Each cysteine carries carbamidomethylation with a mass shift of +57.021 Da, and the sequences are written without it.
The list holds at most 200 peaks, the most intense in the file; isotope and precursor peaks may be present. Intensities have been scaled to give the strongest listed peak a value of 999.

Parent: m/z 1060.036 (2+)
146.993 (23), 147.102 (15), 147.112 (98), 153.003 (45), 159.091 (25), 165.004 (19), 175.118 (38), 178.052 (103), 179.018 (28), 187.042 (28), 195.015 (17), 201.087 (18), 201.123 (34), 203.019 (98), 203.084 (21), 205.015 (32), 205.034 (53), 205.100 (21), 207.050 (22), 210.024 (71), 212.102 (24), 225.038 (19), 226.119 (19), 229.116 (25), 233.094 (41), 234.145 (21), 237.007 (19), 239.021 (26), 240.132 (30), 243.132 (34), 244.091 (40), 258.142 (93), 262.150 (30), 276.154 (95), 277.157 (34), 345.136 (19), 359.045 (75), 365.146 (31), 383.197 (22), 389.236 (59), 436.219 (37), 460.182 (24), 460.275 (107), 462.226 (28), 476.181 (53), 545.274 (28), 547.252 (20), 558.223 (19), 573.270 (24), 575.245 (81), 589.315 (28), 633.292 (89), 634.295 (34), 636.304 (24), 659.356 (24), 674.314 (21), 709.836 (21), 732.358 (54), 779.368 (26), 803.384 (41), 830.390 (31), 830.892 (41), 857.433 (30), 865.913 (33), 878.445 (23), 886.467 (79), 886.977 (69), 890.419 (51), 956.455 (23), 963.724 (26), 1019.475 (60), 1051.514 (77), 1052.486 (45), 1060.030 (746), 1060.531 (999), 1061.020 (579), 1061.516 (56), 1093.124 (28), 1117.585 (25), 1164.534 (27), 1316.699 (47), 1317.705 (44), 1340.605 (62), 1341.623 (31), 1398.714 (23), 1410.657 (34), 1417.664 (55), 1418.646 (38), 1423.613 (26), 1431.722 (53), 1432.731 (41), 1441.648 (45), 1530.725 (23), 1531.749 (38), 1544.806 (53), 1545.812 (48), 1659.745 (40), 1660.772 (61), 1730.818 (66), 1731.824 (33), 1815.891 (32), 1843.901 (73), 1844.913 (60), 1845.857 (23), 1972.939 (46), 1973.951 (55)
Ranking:
1. MTDQVLDSIREELEALEK	99%
Formula: C89H151N23O34S
Theoretical neutral mass: 2118.0515 Da
Share of listed intensity explained: 53%
Bond coverage: 12 of 17
Residues the ladder does not order: M1-T2, S8-E12
Identified fragments: 147.112 [y1+] | 205.100 [a2+] | 233.094 [b2+] | 258.142 [y2-H2O+] | 276.154 [y2+] | 277.157 [y2+ iso1] | 345.136 [int(TDQ)] | 389.236 [y3+] | 460.275 [y4+] | 476.181 [b4+] | 547.252 [a5+] | 558.223 [b5-NH3+] | 575.245 [b5+] | 589.315 [y5+] | 830.390 [b14++] | 830.892 [b14++ iso1] | 865.913 [b15++] | 886.467 [y15++] | 1051.514 [p-NH3++] | 1060.030 [p++] | 1060.531 [p++ iso1] | 1316.699 [y11+] | 1317.705 [y11+ iso1] | 1417.664 [b12+] | 1431.722 [y12+] | 1432.731 [y12+ iso1] | 1530.725 [b13+] | 1544.806 [y13+] | 1545.812 [y13+ iso1] | 1730.818 [b15+] | 1731.824 [b15+ iso1] | 1843.901 [b16+] | 1844.913 [b16+ iso1] | 1972.939 [b17+] | 1973.951 [b17+ iso1]

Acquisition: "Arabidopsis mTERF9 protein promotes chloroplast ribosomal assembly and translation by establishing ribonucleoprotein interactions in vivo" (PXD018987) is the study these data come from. Species of origin: Arabidopsis thaliana. The enzyme used for digestion was trypsin. Tandem mass spectra were obtained on Q Exactive.